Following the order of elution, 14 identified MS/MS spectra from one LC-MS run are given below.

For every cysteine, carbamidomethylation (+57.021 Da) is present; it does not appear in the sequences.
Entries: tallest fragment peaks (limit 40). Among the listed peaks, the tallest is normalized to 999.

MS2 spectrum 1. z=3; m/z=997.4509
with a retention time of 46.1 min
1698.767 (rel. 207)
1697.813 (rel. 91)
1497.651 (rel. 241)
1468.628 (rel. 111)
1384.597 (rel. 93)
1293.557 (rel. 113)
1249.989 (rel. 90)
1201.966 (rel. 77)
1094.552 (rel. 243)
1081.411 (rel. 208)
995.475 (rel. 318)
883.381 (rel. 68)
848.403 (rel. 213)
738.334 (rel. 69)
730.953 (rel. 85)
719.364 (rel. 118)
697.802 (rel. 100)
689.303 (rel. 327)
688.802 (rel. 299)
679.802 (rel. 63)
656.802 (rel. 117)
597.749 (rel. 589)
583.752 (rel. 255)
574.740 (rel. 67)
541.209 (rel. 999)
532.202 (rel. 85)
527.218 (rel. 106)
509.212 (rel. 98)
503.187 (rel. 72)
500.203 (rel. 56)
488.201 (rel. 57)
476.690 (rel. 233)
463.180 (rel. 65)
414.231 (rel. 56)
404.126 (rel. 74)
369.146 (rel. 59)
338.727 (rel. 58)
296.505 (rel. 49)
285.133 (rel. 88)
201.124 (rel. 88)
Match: GSHSHGM[Oxidation]GGQEIVTVNCEVFENENSKK
Confidence: very likely, 90%
Modifications: oxidation on M7
Error: +0.5 ppm
Backbone bonds with an ion: 11 of 26
Observed mass: 2989.331 Da
Order not fixed by the main ion series: G1-S4, H5-Q10, N16-E18, N22-K27
Ion assignments: 201.12 = internal VT, 369.15 = b4+, 414.23 = internal VTVN, 476.69 = b10++, 488.20 = b5-H2O+, 503.19 = internal VNCE, 532.20 = b11-H2O++, 541.21 = b11++, 597.75 = b12++, 688.80 = b14-H2O++, 689.30 = b14-NH3++, 697.80 = b14++, 719.36 = y6+, 738.33 = b15-H2O++, 848.40 = y7+, 995.48 = y8+, 1081.41 = b11+, 1094.55 = y9+, 1293.56 = b13+, 1497.65 = y12+, 1697.81 = y14+

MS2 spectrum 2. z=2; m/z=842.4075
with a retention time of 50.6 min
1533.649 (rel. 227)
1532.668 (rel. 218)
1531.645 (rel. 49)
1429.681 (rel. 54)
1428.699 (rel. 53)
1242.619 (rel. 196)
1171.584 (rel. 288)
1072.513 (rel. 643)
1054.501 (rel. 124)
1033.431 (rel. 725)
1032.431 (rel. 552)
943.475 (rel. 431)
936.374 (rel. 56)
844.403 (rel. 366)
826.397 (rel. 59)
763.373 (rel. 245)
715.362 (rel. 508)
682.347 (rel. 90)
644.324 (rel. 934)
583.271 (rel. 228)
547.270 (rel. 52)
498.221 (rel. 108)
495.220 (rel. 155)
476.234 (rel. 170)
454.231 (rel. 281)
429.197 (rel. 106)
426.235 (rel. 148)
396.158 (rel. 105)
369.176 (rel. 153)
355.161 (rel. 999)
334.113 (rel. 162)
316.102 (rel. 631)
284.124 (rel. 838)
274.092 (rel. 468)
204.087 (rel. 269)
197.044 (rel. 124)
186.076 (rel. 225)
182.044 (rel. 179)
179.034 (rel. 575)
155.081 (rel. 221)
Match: SAPGEAVEVEAPAAEEK
Confidence: near certain, 99%
Modifications: none
Error: +0.3 ppm
Backbone bonds with an ion: 11 of 16
Observed mass: 1682.800 Da
Order not fixed by the main ion series: S1-A2, G4-E5, A14-K17
Ion assignments: 284.12 = internal PGE, 355.16 = internal APGE, 369.18 = internal EAPA, 429.20 = internal EAVE, 454.23 = internal PGEAV, 476.23 = y4+, 495.22 = b6-H2O+, 498.22 = internal PAAEE, 547.27 = y5+, 583.27 = internal PGEAVE, 644.32 = y6+, 715.36 = y7+, 763.37 = y15++, 826.40 = y8-H2O+, 844.40 = y8+, 943.48 = y9+, 1054.50 = y10-H2O+, 1072.51 = y10+, 1171.58 = y11+, 1242.62 = y12+, 1428.70 = y14+

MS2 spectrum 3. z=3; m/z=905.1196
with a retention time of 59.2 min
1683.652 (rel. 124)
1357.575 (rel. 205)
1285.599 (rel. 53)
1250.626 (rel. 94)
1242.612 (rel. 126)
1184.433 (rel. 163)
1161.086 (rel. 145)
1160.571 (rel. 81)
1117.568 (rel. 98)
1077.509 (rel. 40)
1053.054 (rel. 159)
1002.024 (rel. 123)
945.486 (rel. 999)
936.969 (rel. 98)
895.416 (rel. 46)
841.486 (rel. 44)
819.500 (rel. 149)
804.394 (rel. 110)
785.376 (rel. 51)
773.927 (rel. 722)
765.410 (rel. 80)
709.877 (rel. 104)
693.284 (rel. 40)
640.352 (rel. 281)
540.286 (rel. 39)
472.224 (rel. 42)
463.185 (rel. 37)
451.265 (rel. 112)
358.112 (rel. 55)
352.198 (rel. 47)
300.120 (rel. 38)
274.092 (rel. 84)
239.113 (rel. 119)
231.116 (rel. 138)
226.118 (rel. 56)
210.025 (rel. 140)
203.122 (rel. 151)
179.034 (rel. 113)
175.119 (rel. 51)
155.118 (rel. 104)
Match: VMYSETIPMDKPIEARPDSHIQR
Confidence: very likely, 90%
Modifications: none
Error: +0.2 ppm
Backbone bonds with an ion: 8 of 22
Observed mass: 2712.337 Da
Order not fixed by the main ion series: V1-M2, Y3-T6, P8-D10, P12-E14, A15-D18, S19-Q22
Ion assignments: 175.12 = y1+, 203.12 = a2+, 231.12 = b2+, 300.12 = internal PDS, 472.22 = internal PMDK, 540.29 = y9++, 640.35 = y5+, 693.28 = b6-H2O+, 709.88 = y12++, 765.41 = y13-NH3++, 773.93 = y13++, 936.97 = y16-NH3++, 945.49 = y16++, 1002.02 = y17++

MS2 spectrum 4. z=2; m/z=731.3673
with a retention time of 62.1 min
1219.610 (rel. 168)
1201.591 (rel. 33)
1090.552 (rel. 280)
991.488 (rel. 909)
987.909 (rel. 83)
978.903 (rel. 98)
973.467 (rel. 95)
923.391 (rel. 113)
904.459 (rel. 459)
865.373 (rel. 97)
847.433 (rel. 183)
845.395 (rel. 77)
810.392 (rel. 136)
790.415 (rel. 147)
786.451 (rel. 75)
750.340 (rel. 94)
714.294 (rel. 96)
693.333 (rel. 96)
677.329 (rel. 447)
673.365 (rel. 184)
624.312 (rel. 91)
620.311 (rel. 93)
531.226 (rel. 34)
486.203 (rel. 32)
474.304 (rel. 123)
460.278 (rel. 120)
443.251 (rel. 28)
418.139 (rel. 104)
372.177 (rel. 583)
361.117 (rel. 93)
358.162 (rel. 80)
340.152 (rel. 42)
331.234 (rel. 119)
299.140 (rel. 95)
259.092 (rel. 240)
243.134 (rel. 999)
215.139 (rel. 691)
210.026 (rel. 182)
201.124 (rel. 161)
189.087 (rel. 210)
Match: IEEVSGGLGCEALK
Confidence: near certain, 99%
Modifications: only the fixed ones
Error: +1.3 ppm
Backbone bonds with an ion: 10 of 13
Observed mass: 1460.720 Da
Order not fixed by the main ion series: I1-E2, A12-K14
Ion assignments: 215.14 = a2+, 243.13 = b2+, 259.09 = internal EE, 331.23 = y3+, 340.15 = internal EEV-H2O, 358.16 = internal EEV, 361.12 = internal CEA, 372.18 = b3+, 418.14 = internal GCEA, 443.25 = y4-NH3+, 460.28 = y4+, 620.31 = y5+, 677.33 = y6+, 790.42 = y7+, 847.43 = y8+, 904.46 = y9+, 991.49 = y10+, 1090.55 = y11+, 1201.59 = y12-H2O+, 1219.61 = y12+

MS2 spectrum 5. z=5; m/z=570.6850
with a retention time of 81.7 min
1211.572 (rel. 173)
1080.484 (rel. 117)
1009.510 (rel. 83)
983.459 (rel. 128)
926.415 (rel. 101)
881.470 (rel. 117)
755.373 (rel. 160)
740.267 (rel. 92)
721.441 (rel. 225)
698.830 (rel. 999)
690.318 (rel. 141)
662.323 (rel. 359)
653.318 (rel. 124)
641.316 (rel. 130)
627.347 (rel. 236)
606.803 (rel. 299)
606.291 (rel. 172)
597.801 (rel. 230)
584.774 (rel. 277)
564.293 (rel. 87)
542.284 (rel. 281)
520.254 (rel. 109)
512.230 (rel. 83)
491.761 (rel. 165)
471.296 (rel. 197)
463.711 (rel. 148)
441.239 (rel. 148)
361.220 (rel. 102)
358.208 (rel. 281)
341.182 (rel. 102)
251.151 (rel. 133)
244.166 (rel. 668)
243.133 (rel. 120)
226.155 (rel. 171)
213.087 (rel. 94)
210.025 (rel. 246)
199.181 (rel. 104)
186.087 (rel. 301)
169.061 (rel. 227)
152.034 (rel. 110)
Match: GQSDCKLHLELDLQETTCHIINPK
Confidence: near certain, 99%
Modifications: only the fixed ones
Error: +1.4 ppm
Backbone bonds with an ion: 15 of 23
Observed mass: 2848.389 Da
Order not fixed by the main ion series: G1-Q2, S3-H8, H19-I20, P23-K24
Ion assignments: 169.06 = b2-NH3+, 186.09 = b2+, 226.16 = y2-H2O+, 243.13 = internal LE, 244.17 = y2+, 251.15 = internal LH, 341.18 = y3-NH3+, 358.21 = y3+, 361.22 = y6++, 441.24 = y7++, 463.71 = b8++, 471.30 = y4+, 491.76 = y8++, 512.23 = internal TCHI, 520.25 = b9++, 542.28 = y9++, 584.77 = b10++, 597.80 = y10-H2O++, 606.80 = y10++, 641.32 = b11++, 662.32 = y11-NH3++, 690.32 = b12-NH3++, 698.83 = b12++, 721.44 = y6+, 755.37 = b13++, 881.47 = y7+, 926.42 = b8+

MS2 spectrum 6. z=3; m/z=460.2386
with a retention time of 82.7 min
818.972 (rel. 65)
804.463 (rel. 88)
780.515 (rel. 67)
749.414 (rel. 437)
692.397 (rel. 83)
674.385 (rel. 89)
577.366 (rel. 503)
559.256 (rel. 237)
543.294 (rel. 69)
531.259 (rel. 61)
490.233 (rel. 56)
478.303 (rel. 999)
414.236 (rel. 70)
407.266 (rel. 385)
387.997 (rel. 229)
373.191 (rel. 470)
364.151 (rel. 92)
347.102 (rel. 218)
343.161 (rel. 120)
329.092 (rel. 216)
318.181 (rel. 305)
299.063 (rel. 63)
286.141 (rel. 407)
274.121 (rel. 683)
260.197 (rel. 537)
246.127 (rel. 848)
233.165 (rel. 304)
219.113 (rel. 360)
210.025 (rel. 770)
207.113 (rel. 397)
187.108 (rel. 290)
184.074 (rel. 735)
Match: CLVEGAGDVAFIK
Confidence: near certain, 99%
Modifications: only the fixed ones
Error: -1.6 ppm
Backbone bonds with an ion: 9 of 12
Observed mass: 1377.694 Da
Order not fixed by the main ion series: C1-L2, E4-G5, I12-K13
Ion assignments: 219.11 = internal AF, 246.13 = a2+, 260.20 = y2+, 274.12 = b2+, 286.14 = internal VEG, 318.18 = internal VAF, 343.16 = internal AGDV, 373.19 = b3+, 407.27 = y3+, 478.30 = y4+, 531.26 = a5+, 559.26 = b5+, 577.37 = y5+, 674.39 = y6-H2O+, 692.40 = y6+, 749.41 = y7+

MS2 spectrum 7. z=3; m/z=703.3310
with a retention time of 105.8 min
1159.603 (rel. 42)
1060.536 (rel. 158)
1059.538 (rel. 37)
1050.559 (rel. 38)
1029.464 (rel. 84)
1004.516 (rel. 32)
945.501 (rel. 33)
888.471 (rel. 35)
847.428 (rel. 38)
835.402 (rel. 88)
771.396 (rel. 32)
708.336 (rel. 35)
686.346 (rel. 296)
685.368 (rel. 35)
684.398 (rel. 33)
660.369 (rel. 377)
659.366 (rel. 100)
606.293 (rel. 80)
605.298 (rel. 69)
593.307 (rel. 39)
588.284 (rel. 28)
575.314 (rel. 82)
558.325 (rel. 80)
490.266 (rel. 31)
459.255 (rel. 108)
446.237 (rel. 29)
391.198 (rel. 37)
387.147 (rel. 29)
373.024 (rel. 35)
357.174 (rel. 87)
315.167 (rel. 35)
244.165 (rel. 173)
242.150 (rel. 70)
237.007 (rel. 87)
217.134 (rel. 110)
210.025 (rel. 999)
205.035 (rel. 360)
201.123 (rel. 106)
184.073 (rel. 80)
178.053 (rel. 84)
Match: KM[Oxidation]DFPSIPFSSFDFNQGK
Confidence: very likely, 90%
Modifications: oxidation on M2
Error: -0.4 ppm
Backbone bonds with an ion: 5 of 17
Observed mass: 2106.971 Da
Order not fixed by the main ion series: K1-I7, P8-F9, S10-F12, N15-K18
Ion assignments: 315.17 = y3-NH3+, 446.24 = y4+, 593.31 = y5+, 708.34 = y6+, 835.40 = b7+, 1029.46 = y9+

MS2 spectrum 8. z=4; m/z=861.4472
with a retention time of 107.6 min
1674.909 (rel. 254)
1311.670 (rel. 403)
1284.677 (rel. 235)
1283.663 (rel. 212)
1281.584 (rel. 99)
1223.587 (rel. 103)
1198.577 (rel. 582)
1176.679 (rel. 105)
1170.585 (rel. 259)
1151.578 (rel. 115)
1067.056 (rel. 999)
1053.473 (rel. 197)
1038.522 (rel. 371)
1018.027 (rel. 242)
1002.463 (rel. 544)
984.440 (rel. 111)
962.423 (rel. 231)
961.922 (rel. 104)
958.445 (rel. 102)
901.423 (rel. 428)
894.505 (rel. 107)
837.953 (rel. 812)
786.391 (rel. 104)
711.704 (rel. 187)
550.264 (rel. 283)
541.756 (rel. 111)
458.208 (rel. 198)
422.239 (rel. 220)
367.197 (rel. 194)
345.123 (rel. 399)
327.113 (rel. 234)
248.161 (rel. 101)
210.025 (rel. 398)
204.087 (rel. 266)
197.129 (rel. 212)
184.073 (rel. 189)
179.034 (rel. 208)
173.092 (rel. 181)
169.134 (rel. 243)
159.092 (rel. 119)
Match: TWRDNLDTPVIPSCIPVCGRPTVSLSVFQK
Confidence: very likely, 90%
Modifications: only the fixed ones
Error: +1.7 ppm
Backbone bonds with an ion: 10 of 29
Observed mass: 3441.760 Da
Order not fixed by the main ion series: T1-L6, S13-C14, P16-V27, F28-K30
Ion assignments: 159.09 = imm. W, 169.13 = internal PV-CO, 197.13 = internal PV, 327.11 = internal PSC-H2O, 345.12 = internal PSC, 422.24 = y3+, 458.21 = internal IPSC, 541.76 = b9-NH3++, 550.26 = b9++, 786.39 = b6+, 837.95 = y15++, 894.51 = y16++, 901.42 = b7+, 984.44 = b8-H2O+, 1002.46 = b8+, 1018.03 = y18++, 1170.59 = a10+, 1198.58 = b10+, 1311.67 = b11+, 1674.91 = y15+

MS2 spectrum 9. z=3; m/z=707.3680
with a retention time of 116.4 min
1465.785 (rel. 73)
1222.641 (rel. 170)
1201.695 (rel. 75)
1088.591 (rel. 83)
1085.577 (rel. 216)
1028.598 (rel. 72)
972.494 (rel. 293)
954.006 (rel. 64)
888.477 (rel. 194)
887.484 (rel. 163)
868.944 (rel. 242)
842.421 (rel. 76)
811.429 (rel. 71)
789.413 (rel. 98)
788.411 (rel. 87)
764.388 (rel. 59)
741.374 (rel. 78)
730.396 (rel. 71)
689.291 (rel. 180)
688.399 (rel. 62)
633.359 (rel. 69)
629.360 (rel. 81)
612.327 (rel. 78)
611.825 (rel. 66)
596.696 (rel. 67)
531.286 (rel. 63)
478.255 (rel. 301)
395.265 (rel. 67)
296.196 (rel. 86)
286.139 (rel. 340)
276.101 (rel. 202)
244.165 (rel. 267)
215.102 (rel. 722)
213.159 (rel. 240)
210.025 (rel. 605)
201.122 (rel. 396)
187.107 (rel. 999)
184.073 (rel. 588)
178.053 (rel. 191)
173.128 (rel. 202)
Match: DVAVDGVELHLVEDALNSPK
Confidence: very likely, 90%
Modifications: none
Error: +1.2 ppm
Backbone bonds with an ion: 7 of 19
Observed mass: 2119.082 Da
Order not fixed by the main ion series: D1-V2, V4-L9, V12-D14, A15-S18, P19-K20
Ion assignments: 187.11 = a2+, 213.16 = internal LV, 215.10 = b2+, 244.17 = y2+, 286.14 = b3+, 611.83 = y11++, 612.33 = y11++ iso1, 629.36 = y6+, 972.49 = y9+, 1085.58 = y10+, 1222.64 = y11+

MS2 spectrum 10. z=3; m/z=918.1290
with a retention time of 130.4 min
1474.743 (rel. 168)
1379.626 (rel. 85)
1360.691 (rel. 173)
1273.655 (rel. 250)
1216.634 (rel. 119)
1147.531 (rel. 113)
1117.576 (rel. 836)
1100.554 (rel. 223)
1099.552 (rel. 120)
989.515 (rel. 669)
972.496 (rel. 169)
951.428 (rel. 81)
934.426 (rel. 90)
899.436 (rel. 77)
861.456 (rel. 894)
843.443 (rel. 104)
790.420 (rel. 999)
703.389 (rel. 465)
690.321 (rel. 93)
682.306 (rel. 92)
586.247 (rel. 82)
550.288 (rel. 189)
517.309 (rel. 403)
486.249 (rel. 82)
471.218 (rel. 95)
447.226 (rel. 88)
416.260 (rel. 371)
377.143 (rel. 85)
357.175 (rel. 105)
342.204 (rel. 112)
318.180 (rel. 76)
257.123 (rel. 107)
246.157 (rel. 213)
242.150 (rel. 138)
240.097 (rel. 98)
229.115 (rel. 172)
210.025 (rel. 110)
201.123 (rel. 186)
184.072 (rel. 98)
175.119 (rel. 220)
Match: IDLQNDFAFTLNSGVQQASWTGLAR
Confidence: near certain, 99%
Modifications: none
Error: +1.3 ppm
Backbone bonds with an ion: 15 of 24
Observed mass: 2751.365 Da
Order not fixed by the main ion series: I1-D2, Q4-L11, G22-L23
Ion assignments: 175.12 = y1+, 201.12 = a2+, 229.12 = b2+, 242.15 = internal LQ, 246.16 = y2+, 257.12 = internal QQ, 342.20 = b3+, 357.18 = internal DLQ, 377.14 = internal NDF, 416.26 = y4+, 471.22 = internal DLQN, 486.25 = y9-H2O++, 517.31 = y5+, 550.29 = y10-H2O++, 682.31 = b6-NH3+, 703.39 = y6+, 790.42 = y7+, 843.44 = y8-H2O+, 861.46 = y8+, 899.44 = b8-H2O+, 972.50 = y9-NH3+, 989.52 = y9+, 1099.55 = y10-H2O+, 1100.55 = y10-NH3+, 1117.58 = y10+, 1147.53 = b10-H2O+, 1216.63 = y11+, 1273.66 = y12+, 1360.69 = y13+, 1474.74 = y14+

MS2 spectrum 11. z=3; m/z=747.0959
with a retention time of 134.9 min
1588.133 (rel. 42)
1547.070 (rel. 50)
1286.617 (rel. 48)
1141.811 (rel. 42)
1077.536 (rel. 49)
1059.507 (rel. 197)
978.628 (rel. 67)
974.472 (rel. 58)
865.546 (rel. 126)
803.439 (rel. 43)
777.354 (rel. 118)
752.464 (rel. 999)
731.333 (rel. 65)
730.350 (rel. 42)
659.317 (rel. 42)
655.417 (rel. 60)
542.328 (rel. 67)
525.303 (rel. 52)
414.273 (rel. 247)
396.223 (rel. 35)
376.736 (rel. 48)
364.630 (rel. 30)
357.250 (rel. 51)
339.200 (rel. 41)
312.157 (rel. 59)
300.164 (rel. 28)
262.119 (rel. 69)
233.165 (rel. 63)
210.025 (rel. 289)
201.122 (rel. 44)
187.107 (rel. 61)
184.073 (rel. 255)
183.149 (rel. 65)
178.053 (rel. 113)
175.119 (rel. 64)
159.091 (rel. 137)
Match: IFSNQSALESLALIPLQGPLK
Confidence: very likely, 90%
Modifications: none
Error: +1.6 ppm
Backbone bonds with an ion: 8 of 20
Observed mass: 2238.266 Da
Order not fixed by the main ion series: I1-S10, L11-A12, P19-K21
Ion assignments: 201.12 = internal SL, 233.17 = a2+, 339.20 = internal PLQ, 357.25 = y3+, 376.74 = y7++, 396.22 = internal PLQG, 414.27 = y4+, 525.30 = y5-NH3+, 542.33 = y5+, 655.42 = y6+, 659.32 = b6-H2O+, 730.35 = b7-H2O+, 731.33 = b7-NH3+, 752.46 = y7+, 865.55 = y8+, 978.63 = y9+, 1059.51 = b10-H2O+, 1077.54 = b10+

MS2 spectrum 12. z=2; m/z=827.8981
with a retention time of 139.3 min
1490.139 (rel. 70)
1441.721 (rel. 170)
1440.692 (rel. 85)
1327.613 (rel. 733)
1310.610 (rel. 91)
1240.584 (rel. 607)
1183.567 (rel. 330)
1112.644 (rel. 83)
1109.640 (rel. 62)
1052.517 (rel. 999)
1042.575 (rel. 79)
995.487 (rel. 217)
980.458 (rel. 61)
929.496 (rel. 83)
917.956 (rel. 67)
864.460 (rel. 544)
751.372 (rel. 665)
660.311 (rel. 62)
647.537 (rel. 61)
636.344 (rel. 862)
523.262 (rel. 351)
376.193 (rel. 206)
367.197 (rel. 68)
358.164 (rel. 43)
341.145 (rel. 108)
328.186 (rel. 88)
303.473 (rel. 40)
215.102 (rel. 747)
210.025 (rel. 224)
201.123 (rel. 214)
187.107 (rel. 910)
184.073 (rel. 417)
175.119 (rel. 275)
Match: DVLSGMGMLDIFSNR
Confidence: near certain, 99%
Modifications: none
Error: -2.3 ppm
Backbone bonds with an ion: 12 of 14
Observed mass: 1653.782 Da
Order not fixed by the main ion series: D1-V2, S13-N14
Ion assignments: 175.12 = y1+, 187.11 = a2+, 201.12 = internal LS, 215.10 = b2+, 328.19 = b3+, 376.19 = y3+, 523.26 = y4+, 636.34 = y5+, 751.37 = y6+, 864.46 = y7+, 995.49 = y8+, 1052.52 = y9+, 1183.57 = y10+, 1240.58 = y11+, 1327.61 = y12+, 1440.69 = y13+

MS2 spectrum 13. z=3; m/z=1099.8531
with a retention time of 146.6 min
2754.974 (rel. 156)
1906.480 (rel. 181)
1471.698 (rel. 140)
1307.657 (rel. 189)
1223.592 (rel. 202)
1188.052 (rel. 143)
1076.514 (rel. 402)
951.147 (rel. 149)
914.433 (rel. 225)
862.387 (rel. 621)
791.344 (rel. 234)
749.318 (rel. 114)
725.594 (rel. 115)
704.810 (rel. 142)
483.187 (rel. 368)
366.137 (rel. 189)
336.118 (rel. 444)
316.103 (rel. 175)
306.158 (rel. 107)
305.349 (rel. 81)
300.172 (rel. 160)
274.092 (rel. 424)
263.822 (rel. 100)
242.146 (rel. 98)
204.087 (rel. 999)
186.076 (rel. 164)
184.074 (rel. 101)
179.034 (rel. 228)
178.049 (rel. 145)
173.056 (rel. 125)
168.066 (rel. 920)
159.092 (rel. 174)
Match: AAVSDQLDNTYTM[Oxidation]ALLSYTFTLAQNQDMR
Confidence: very likely, 90%
Modifications: oxidation on M13
Error: +1.4 ppm
Backbone bonds with an ion: 7 of 28
Observed mass: 3296.537 Da
Order not fixed by the main ion series: A1-V3, S4-N9, T10-T19, T21-L22, Q24-D27, M28-R29
Ion assignments: 242.15 = b3+, 306.16 = y2+, 483.19 = internal YTM[Oxidation]A, 791.34 = y6+, 862.39 = y7+, 914.43 = b9+, 1076.51 = y9+, 1223.59 = y10+

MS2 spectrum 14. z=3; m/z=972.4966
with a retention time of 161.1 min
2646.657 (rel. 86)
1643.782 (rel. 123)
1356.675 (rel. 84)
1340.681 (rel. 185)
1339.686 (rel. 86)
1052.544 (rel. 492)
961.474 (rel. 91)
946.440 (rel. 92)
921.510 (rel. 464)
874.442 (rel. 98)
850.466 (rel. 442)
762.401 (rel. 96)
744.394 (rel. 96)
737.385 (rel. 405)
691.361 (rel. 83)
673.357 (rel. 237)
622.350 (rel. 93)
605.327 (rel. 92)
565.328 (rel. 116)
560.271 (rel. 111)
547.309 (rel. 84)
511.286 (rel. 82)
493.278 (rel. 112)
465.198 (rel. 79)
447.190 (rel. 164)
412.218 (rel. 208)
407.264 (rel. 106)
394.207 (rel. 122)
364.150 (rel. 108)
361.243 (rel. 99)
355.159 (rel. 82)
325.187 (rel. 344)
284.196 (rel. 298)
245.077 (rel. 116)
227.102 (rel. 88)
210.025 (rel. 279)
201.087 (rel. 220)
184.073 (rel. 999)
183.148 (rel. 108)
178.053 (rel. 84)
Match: AEYTLLAPLNSVFTDEVMAIDQSFLK
Confidence: very likely, 90%
Modifications: none
Error: +0.2 ppm
Backbone bonds with an ion: 12 of 25
Observed mass: 2914.468 Da
Order not fixed by the main ion series: A1-E2, P8-V12, F13-V17, Q22-S23, F24-K26
Ion assignments: 201.09 = b2+, 245.08 = internal DE, 325.19 = internal PLN, 364.15 = b3+, 407.26 = y3+, 412.22 = internal PLNS, 447.19 = b4-H2O+, 465.20 = b4+, 511.29 = internal PLNSV, 560.27 = b5-H2O+, 605.33 = y5-NH3+, 622.35 = y5+, 673.36 = b6-H2O+, 691.36 = b6+, 737.39 = y6+, 744.39 = b7-H2O+, 762.40 = b7+, 850.47 = y7+, 921.51 = y8+, 1052.54 = y9+, 1643.78 = y14+

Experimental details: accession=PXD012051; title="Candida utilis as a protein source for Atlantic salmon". Derived from Salmo salar. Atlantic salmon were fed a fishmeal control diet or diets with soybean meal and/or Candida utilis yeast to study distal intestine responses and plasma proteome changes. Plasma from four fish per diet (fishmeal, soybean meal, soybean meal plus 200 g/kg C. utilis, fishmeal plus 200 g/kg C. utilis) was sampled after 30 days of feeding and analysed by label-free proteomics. Recorded for this sample: material: blood plasma. The proteins were cleaved with trypsin. Instrument of acquisition: Q Exactive.